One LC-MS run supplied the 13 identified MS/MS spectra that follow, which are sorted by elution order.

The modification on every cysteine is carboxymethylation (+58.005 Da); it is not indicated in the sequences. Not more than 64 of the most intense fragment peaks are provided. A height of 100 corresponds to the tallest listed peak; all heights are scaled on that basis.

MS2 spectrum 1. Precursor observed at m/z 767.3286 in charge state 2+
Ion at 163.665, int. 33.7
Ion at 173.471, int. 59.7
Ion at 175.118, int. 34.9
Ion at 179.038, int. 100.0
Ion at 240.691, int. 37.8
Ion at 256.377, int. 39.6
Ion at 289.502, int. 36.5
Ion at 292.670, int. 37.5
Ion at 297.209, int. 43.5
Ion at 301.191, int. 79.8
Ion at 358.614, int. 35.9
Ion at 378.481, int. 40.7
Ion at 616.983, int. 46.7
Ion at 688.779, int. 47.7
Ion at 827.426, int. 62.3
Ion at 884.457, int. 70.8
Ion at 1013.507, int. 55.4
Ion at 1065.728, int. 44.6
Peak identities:
y3: 301.191
y9: 884.457
y8: 827.426
y10: 1013.507
Proposed sequence: CNTGSEGPEAQTPGK
Probability: 90%
Chemical formula: C60H96N18O27S
Precursor error: +0.9 ppm
Share of listed intensity explained: 30%
Backbone bonds with an ion: 4 of 14
Neutral mass: 1532.643 Da

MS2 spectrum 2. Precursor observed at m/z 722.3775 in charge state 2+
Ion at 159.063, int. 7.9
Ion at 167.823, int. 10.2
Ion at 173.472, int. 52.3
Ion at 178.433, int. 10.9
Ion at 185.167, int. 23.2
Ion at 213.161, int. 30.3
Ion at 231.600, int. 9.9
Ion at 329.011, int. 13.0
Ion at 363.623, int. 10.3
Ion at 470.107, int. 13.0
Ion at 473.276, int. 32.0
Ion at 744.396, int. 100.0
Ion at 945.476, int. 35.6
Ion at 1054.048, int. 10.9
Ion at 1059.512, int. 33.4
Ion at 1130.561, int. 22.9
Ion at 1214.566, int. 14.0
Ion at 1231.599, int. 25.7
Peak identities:
y8: 744.396
y10: 945.476
y11: 1059.512
y5: 473.276
b2: 213.161
y13: 1231.599
a2: 185.167
y12: 1130.561
y13-NH3: 1214.566
Proposed sequence: VLTANSNPSSPSAAK
Probability: 90%
Chemical formula: C60H102N18O23
Precursor error: +2.7 ppm
Share of listed intensity explained: 70%
Backbone bonds with an ion: 6 of 14
Neutral mass: 1442.740 Da

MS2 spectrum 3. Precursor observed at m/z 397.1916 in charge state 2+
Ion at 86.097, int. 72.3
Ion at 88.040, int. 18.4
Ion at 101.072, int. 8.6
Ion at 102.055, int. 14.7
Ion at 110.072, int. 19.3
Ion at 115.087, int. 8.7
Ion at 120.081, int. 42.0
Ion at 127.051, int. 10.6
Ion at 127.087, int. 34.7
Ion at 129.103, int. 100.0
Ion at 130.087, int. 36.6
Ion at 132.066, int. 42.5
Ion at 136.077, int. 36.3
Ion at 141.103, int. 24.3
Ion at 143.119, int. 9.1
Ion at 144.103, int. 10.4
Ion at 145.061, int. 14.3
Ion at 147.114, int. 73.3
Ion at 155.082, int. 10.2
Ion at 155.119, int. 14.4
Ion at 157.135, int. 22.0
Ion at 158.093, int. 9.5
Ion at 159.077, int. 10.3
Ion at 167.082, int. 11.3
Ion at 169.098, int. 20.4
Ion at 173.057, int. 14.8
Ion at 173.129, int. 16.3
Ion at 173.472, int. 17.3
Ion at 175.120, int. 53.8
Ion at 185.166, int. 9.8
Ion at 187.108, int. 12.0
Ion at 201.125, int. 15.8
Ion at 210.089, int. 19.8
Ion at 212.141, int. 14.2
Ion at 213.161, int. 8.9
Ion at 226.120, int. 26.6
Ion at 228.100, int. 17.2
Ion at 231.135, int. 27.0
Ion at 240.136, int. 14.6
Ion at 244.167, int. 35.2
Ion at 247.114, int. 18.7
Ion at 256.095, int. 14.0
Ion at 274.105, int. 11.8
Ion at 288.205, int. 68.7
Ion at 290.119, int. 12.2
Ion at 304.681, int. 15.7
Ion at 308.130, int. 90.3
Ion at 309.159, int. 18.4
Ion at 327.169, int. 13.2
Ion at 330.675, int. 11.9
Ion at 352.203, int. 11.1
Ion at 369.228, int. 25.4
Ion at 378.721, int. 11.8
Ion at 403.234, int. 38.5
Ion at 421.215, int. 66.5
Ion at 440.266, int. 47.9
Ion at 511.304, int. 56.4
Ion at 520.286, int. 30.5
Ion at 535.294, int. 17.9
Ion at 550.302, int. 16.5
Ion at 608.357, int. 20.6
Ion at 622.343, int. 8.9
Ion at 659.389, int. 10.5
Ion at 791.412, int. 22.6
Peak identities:
y1-H2O: 129.103
y2: 308.130
y1: 147.114
imm(L/I): 86.097
y3: 421.215
y1-NH3: 130.087
y4: 520.286
a1: 88.040
b2: 173.057
a2: 145.061
b3-H2O: 256.095
y2-H2O: 290.119
y6-H2O++: 330.675
b3: 274.105
Proposed sequence: DGTVLCK
Probability: 99%
Chemical formula: C32H56N8O13S
Precursor error: -0.1 ppm
Share of listed intensity explained: 35%
Backbone bonds with an ion: 5 of 6
Neutral mass: 792.369 Da

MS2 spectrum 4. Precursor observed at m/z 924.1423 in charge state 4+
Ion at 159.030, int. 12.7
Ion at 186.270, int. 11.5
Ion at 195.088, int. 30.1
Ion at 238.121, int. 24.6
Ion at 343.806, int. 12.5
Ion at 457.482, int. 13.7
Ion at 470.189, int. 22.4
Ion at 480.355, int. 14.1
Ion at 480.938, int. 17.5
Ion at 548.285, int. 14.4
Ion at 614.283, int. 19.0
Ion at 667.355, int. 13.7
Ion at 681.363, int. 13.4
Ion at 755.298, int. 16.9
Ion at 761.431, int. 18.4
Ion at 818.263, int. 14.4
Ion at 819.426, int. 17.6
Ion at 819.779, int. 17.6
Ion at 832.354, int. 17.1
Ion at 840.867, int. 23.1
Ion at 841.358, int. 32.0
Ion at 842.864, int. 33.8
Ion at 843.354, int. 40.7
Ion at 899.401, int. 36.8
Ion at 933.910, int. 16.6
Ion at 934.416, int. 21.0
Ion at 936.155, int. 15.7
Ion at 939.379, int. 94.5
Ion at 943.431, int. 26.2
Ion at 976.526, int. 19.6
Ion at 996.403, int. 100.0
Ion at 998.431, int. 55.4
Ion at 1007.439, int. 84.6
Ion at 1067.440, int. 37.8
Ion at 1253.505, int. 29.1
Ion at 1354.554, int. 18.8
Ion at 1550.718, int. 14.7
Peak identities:
y10: 996.403
y9: 939.379
b20++: 1007.439
b20-H2O++: 998.431
y11: 1067.440
b18++: 899.401
b17++: 842.864
b2: 195.088
y13: 1253.505
y18++: 840.867
y9++: 470.189
b19-H2O++ isotope: 934.416
y14: 1354.554
y18-NH3++: 832.354
y7: 755.298
b19-H2O++: 933.910
Proposed sequence: GHTGFSSNSEHGTEAGQISEPGTATGEAGPSCSSASDK
Probability: 90%
Chemical formula: C147H225N45O65S
Precursor error: -0.1 ppm
Share of listed intensity explained: 62%
Backbone bonds with an ion: 10 of 37
Neutral mass: 3692.540 Da

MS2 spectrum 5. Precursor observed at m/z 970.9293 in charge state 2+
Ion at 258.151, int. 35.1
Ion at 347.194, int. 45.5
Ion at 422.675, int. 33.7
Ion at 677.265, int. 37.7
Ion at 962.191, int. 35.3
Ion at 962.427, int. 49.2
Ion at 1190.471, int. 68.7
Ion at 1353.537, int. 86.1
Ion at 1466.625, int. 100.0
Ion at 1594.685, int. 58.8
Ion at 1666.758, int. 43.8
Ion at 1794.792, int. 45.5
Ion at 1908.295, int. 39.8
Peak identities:
b11: 1466.625
b10: 1353.537
b9: 1190.471
b12: 1594.685
precursor-NH3++: 962.427
b14: 1794.792
y3: 347.194
b10++: 677.265
y2-H2O: 258.151
Proposed sequence: VEEEEERCQYLQAEK
Probability: 90%
Chemical formula: C80H125N21O33S
Precursor error: -1.5 ppm
Share of listed intensity explained: 78%
Backbone bonds with an ion: 5 of 14
Neutral mass: 1939.844 Da

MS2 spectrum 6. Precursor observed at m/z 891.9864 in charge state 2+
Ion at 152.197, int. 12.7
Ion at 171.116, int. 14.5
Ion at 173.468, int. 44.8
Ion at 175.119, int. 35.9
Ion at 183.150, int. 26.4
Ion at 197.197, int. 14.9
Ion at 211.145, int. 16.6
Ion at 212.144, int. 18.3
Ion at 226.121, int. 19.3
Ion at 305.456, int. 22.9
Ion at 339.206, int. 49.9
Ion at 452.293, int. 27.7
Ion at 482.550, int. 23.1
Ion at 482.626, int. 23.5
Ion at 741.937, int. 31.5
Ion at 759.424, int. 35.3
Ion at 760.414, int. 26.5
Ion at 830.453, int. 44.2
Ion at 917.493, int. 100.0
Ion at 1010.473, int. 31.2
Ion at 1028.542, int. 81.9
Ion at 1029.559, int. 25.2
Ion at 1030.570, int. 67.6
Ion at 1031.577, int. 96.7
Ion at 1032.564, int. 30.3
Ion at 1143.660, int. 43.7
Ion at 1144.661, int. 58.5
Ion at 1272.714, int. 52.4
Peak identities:
y8: 917.493
y9: 1030.570
y10 isotope: 1144.661
internal-PIQ: 339.206
y7: 830.453
y10: 1143.660
y1: 175.119
y6: 759.424
internal-PIQL: 452.293
Proposed sequence: SDVPIQLLSATNQIQR
Probability: 90%
Chemical formula: C76H131N23O26
Precursor error: -3.0 ppm
Share of listed intensity explained: 43%
Backbone bonds with an ion: 6 of 15
Neutral mass: 1781.958 Da

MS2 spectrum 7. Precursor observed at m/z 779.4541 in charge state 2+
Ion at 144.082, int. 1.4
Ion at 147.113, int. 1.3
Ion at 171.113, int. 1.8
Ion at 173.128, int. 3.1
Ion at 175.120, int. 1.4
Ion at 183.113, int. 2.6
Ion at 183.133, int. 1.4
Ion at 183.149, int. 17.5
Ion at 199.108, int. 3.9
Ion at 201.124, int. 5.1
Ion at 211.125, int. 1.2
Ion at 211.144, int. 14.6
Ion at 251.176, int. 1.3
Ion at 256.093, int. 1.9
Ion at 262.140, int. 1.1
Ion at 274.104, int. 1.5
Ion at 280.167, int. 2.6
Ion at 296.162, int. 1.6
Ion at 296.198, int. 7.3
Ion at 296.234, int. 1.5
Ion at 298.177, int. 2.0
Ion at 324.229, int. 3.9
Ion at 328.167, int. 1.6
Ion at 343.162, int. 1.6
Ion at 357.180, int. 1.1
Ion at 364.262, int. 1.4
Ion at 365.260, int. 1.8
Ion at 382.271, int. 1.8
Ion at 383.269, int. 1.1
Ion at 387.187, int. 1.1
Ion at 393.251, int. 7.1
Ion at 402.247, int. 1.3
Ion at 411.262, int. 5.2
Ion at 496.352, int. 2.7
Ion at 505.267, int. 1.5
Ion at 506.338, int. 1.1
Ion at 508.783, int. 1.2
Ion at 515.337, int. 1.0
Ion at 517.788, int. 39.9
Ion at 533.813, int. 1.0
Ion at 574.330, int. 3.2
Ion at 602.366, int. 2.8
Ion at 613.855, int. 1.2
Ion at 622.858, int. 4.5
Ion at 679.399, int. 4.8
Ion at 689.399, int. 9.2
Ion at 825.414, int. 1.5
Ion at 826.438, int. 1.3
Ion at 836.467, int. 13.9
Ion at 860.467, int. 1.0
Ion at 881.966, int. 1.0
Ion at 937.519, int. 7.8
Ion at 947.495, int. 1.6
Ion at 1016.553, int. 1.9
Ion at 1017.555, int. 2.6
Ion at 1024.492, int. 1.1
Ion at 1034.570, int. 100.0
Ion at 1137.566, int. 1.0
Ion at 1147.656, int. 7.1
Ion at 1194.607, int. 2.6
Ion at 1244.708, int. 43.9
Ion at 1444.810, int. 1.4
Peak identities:
y9: 1034.570
y11: 1244.708
y9++: 517.788
internal-LP-CO: 183.149
internal-LP: 211.144
y7: 836.467
y6: 689.399
y8: 937.519
b3-H2O: 296.198
b4-H2O: 393.251
y10: 1147.656
b4: 411.262
b2: 201.124
y12++: 679.399
y11++: 622.858
internal-PT: 199.108
internal-LPL: 324.229
y10++: 574.330
a2: 173.128
y5: 602.366
b2-H2O: 183.113
internal-SLP-H2O: 280.167
internal-SLP: 298.177
y9-H2O: 1016.553
internal-PT-CO: 171.113
y1: 175.120
y3: 402.247
y9-H2O++: 508.783
y11-H2O++: 613.855
b5-H2O: 506.338
a4: 383.269
y4: 515.337
Proposed sequence: ISLPLPTFSSLNLR
Probability: 99%
Chemical formula: C72H120N18O20
Precursor error: +0.7 ppm
Share of listed intensity explained: 88%
Backbone bonds with an ion: 11 of 13
Neutral mass: 1556.894 Da

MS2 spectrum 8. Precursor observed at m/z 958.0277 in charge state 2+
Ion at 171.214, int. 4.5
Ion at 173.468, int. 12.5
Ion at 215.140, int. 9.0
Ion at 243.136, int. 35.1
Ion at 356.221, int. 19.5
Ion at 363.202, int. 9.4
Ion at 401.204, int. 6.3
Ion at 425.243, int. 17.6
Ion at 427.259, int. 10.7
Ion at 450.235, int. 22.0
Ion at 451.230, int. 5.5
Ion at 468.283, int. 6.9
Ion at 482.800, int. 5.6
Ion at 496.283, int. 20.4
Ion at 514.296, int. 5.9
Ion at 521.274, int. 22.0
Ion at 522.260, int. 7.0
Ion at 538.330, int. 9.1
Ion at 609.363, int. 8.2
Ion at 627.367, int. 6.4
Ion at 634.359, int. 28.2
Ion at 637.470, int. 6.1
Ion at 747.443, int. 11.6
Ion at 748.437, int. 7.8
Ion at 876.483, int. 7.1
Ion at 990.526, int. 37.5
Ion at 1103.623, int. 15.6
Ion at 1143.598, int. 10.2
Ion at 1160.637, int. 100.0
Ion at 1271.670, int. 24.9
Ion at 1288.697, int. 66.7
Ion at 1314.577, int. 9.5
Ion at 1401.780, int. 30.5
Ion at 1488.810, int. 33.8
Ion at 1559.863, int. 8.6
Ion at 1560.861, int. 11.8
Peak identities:
y11: 1160.637
y12: 1288.697
y9: 990.526
b2: 243.136
y14: 1488.810
y13: 1401.780
y6: 634.359
y12-NH3: 1271.670
y5: 521.274
y4: 450.235
b5-H2O: 496.283
b3: 356.221
y10: 1103.623
y15 isotope: 1560.861
y7: 747.443
b4: 427.259
y3: 363.202
a2: 215.140
y15: 1559.863
b6-H2O: 609.363
y8: 876.483
internal-ELAS: 401.204
b5: 514.296
Proposed sequence: LELASLQGLNEILASSTR
Probability: 99%
Chemical formula: C82H143N23O29
Precursor error: -0.7 ppm
Share of listed intensity explained: 83%
Backbone bonds with an ion: 14 of 17
Neutral mass: 1914.041 Da

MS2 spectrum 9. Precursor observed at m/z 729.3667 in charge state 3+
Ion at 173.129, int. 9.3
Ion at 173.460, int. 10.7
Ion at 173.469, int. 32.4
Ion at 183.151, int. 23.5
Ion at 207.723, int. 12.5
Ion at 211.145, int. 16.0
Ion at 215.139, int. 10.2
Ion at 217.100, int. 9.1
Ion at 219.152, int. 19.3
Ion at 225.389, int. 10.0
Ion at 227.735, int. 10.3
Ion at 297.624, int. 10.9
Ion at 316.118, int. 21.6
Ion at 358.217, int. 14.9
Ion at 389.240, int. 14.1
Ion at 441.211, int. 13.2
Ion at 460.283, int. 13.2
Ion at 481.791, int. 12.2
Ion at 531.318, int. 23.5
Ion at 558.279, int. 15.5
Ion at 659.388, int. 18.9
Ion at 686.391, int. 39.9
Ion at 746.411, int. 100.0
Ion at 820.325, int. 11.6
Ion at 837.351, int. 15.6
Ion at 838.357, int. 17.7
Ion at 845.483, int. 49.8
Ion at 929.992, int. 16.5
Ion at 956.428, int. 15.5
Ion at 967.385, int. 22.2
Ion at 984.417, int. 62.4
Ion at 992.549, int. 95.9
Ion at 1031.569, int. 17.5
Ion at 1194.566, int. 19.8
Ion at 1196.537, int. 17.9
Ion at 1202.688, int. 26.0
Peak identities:
y7: 746.411
y9: 992.549
b8: 984.417
y8: 845.483
y11: 1202.688
internal-PI-CO: 183.151
y5: 531.318
b8-NH3: 967.385
b10: 1194.566
y6: 659.388
internal-PI: 211.145
b7: 837.351
a8: 956.428
internal-FPI: 358.217
y3: 389.240
y4: 460.283
b7-NH3: 820.325
Proposed sequence: LGVENCYFPIFVSQAALEK
Probability: 90%
Chemical formula: C101H152N22O30S
Precursor error: +0.8 ppm
Share of listed intensity explained: 64%
Backbone bonds with an ion: 9 of 18
Neutral mass: 2185.078 Da

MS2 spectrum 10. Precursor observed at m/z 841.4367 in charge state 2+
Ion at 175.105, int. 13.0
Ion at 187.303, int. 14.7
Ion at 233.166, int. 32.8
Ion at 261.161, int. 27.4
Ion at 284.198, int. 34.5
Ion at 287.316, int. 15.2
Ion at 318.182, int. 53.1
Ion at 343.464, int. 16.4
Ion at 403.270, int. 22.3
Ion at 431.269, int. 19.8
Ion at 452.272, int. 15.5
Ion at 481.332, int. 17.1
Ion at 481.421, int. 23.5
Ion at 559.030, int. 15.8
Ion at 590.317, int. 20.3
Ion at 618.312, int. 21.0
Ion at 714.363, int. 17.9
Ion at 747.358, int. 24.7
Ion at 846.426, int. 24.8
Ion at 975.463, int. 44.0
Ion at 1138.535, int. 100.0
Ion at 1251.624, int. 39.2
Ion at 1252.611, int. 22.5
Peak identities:
y9: 1138.535
b3: 318.182
y8: 975.463
y10: 1251.624
internal-LGL: 284.198
a2: 233.166
b2: 261.161
y7: 846.426
y6: 747.358
a4: 403.270
y5: 618.312
b4: 431.269
Proposed sequence: FLGLLYEVEENIDK
Probability: 99%
Chemical formula: C78H120N16O25
Precursor error: -1.3 ppm
Share of listed intensity explained: 70%
Backbone bonds with an ion: 8 of 13
Neutral mass: 1680.859 Da

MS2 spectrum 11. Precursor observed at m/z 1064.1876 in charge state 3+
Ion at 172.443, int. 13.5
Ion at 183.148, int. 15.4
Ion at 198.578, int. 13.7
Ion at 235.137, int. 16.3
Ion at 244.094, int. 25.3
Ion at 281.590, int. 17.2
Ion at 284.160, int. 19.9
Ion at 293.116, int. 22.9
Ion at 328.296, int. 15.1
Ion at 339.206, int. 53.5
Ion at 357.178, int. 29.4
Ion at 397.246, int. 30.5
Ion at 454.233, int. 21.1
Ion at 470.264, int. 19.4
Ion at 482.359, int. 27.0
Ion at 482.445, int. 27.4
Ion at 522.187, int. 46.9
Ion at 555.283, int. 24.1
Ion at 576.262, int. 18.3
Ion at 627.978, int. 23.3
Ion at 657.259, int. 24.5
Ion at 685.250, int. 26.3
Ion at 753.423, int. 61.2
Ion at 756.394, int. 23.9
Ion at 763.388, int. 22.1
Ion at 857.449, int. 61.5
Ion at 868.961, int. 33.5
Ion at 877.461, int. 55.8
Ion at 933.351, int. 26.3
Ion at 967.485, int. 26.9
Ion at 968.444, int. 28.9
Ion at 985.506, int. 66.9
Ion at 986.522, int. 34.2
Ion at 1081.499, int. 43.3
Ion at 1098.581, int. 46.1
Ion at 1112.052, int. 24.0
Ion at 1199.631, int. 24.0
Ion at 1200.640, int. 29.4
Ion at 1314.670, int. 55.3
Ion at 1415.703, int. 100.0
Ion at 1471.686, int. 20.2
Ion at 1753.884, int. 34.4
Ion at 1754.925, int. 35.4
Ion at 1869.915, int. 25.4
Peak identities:
y12: 1415.703
y8: 985.506
y7: 857.449
y15++: 877.461
y11: 1314.670
internal-PLQ: 339.206
b4: 522.187
y9: 1098.581
b9: 1081.499
y15: 1753.884
y15-NH3++: 868.961
internal-PSVI: 397.246
internal-LQD: 357.178
y10 isotope: 1200.640
y8-H2O: 967.485
b5: 685.250
internal-EN: 244.094
a5: 657.259
internal-PLQTD: 555.283
y10: 1199.631
y6: 756.394
b2: 293.116
y13-H2O++: 763.388
internal-LQDP: 454.233
internal-ILQD: 470.264
Proposed sequence: YENDYPSVILQDPLQTDTLQTDYFAIK
Probability: 90%
Chemical formula: C145H216N32O49
Precursor error: +0.5 ppm
Share of listed intensity explained: 67%
Backbone bonds with an ion: 12 of 26
Neutral mass: 3189.541 Da

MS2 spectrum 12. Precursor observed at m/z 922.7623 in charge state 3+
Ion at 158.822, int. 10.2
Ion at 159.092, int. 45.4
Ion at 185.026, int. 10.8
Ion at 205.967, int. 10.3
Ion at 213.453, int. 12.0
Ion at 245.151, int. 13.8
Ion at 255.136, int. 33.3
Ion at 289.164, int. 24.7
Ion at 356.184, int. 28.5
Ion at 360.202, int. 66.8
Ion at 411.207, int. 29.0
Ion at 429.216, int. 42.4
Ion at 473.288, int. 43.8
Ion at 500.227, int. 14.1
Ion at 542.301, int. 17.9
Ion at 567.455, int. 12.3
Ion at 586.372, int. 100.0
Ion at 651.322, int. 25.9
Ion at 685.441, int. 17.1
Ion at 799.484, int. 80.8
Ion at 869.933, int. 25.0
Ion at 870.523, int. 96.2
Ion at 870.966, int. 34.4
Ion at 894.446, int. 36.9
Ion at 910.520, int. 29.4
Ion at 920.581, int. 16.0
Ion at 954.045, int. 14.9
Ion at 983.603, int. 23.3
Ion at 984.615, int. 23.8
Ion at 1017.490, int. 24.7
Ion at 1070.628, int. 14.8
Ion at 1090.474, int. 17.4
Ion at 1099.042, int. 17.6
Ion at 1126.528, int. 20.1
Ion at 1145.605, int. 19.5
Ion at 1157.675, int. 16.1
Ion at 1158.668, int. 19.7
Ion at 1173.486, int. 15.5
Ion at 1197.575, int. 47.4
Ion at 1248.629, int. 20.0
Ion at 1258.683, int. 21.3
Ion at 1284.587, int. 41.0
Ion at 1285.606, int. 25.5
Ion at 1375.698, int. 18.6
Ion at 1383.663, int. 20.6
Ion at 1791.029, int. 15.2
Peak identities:
y5: 586.372
y8: 870.523
y7: 799.484
y3: 360.202
imm(W): 159.092
y4: 473.288
b3: 429.216
b3-H2O: 411.207
y2: 289.164
y9: 983.603
y11 isotope: 1158.668
y13: 1375.698
b4: 542.301
y6: 685.441
y11: 1157.675
Proposed sequence: ELWLGDCDVTNSGCSSLANVLLANR
Probability: 99%
Chemical formula: C115H184N32O43S2
Precursor error: +0.5 ppm
Share of listed intensity explained: 49%
Backbone bonds with an ion: 12 of 24
Neutral mass: 2765.265 Da

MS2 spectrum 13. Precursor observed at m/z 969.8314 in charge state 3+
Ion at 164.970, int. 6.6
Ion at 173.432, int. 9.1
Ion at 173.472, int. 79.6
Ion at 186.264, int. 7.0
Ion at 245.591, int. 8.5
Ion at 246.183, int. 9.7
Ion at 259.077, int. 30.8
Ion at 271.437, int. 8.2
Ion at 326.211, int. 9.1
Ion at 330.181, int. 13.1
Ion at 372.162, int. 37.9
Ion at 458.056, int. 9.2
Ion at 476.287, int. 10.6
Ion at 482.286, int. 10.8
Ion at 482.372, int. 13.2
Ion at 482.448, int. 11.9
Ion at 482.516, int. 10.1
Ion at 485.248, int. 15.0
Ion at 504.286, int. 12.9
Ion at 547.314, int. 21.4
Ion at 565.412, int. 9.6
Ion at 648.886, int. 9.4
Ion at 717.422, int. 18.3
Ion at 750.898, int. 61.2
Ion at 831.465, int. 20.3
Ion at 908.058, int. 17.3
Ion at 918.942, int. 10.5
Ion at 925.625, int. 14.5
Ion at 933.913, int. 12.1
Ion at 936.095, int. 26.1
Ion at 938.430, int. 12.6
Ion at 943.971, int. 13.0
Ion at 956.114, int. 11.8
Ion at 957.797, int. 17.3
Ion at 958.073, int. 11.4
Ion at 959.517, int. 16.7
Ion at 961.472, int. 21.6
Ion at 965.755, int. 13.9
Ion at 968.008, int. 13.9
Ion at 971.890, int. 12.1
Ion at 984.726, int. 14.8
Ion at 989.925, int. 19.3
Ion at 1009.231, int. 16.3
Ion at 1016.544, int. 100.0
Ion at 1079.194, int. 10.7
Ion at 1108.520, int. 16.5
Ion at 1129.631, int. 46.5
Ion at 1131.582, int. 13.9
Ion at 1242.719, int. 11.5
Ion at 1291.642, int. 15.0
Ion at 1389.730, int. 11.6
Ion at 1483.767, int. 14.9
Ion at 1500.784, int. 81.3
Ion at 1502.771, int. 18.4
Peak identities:
y10: 1016.544
y14: 1500.784
y14++: 750.898
y11: 1129.631
internal-PCI: 372.162
internal-PC: 259.077
b9: 961.472
y5: 547.314
y8: 831.465
y7: 717.422
y9: 959.517
internal-PCIL: 485.248
b12-NH3: 1291.642
y14-NH3: 1483.767
b5: 504.286
b13-H2O: 1389.730
y12: 1242.719
a5: 476.287
y2: 246.183
Proposed sequence: GLYGINEDVFLSVPCILGQNGISDVVK
Probability: 90%
Chemical formula: C130H207N31O42S
Precursor error: -0.4 ppm
Share of listed intensity explained: 52%
Backbone bonds with an ion: 11 of 26
Neutral mass: 2906.472 Da

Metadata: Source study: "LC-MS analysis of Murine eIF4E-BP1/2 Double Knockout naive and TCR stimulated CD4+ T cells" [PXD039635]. organism=Mus musculus. Experimental condition: material: CD4+ T cells. The peptides come from proteins digested with trypsin. Data were collected on Orbitrap Fusion.